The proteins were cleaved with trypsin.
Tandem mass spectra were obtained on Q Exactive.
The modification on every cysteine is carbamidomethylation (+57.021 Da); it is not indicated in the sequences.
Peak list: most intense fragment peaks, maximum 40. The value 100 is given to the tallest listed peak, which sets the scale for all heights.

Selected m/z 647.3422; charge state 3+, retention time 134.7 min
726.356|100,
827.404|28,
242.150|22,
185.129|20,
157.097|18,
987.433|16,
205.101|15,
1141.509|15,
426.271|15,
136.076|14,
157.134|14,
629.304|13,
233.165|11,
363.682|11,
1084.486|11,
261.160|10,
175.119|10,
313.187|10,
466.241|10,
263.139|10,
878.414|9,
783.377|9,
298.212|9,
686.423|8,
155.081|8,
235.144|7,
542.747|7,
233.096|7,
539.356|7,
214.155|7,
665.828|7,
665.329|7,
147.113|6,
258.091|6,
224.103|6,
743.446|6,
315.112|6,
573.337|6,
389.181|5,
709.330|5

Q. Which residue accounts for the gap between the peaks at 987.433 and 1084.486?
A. The match is proline (P): gap 97.053, residue mass 97.053.

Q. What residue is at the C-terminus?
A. Arginine, symbol R.

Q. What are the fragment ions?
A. y1 = 175.119, y3 = 466.241, y4 = 629.304, y5 = 726.356, y5²⁺ = 363.682, y6 = 827.404, y7 = 987.433, y8 = 1084.486, y8²⁺ = 542.747, y9 = 1141.509, b2 = 185.129, b3 = 298.212, b4 = 426.271, b5 = 539.356, b6 = 686.423, y5-NH3 = 709.330, a2 = 157.134, int GP = 155.081, int LQ-CO = 214.155, int IF-CO = 233.165, int LQ = 242.150, int PC = 258.091, int IF = 261.160, int ALQ = 313.187, int GPC = 315.112, int PYQ = 389.181, immonium Y = 136.076

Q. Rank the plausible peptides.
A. LALQIFLGPCTPYQYR
Est. probability: 0.99

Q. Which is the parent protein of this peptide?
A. Flavin-containing monooxygenase (LOC127350579, A0A8C4DPE2), residues 459 to 474.

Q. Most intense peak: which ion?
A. m/z 726.356 is labelled y5, which refers to the last 5 residues (PYQYR), charge 1+.

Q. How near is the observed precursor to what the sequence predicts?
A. Calc. m/z 647.3415, error +1.1 ppm.

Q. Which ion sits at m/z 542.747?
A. The identity of the m/z 542.747 peak is y8²⁺: the last 8 residues (PCTPYQYR), charge 2+.